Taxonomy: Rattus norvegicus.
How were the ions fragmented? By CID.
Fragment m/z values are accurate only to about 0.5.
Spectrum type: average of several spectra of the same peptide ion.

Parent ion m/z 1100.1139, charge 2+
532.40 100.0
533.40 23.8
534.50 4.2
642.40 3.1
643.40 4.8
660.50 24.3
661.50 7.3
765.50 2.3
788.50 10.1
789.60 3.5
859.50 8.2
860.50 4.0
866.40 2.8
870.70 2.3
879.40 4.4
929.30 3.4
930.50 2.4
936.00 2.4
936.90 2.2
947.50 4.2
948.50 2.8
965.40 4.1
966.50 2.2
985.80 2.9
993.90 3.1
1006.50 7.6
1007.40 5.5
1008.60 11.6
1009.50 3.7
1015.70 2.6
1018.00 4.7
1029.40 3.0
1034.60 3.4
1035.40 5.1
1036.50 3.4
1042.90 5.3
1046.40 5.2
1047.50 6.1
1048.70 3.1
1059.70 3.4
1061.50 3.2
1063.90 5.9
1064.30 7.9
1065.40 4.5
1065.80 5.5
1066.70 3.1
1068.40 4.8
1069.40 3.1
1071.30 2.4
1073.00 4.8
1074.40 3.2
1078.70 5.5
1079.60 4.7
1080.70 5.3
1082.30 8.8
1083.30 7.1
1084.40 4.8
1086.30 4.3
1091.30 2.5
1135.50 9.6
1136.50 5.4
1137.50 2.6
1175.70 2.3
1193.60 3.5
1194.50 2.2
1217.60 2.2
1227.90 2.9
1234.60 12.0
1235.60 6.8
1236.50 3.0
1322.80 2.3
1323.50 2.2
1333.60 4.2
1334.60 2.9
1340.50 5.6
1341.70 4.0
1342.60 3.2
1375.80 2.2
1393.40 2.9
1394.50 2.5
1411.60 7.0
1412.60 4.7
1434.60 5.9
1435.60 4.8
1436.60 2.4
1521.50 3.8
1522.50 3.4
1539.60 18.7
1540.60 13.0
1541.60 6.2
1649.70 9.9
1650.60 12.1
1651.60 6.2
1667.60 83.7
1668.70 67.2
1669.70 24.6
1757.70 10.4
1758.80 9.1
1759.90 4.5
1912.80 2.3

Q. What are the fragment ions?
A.
mz,ion
532.40,y4
660.50,y5
788.50,y6
859.50,y7
1006.50,y8
1135.50,y9
1234.60,y10
1333.60,y11
1434.60,y12
1757.70,y15
765.50,b7
866.40,b8
1193.60,b11
1411.60,b13
1539.60,b14
1667.60,b15
642.40,y5-H2O
643.40,y5-NH3
1217.60,y10-NH3
947.50,b9-H2O
1175.70,b11-H2O
1322.80,b12-H2O
1649.70,b15-H2O
533.40,y4 M+1
661.50,y5 M+1
789.60,y6 M+1
860.50,y7 M+1
1007.40,y8 M+1
1136.50,y9 M+1
1194.50,b11 M+1
1235.60,y10 M+1
1334.60,y11 M+1
1412.60,b13 M+1
1435.60,y12 M+1
1540.60,b14 M+1
1668.70,b15 M+1
1758.80,y15 M+1

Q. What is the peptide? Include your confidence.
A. TINIPLLTVVEM(+15.99)AQQPFLR
Certainty: confident

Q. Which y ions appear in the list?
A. y4, y5, y6, y7, y8, y9, y10, y11, y12 and y15.

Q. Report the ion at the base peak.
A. Identity of m/z 532.40: y4 - the last 4 residues (PFLR), charge 1+.

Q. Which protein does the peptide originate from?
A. Lysosome membrane protein 2 (Scarb2, P27615), residues 135 to 153.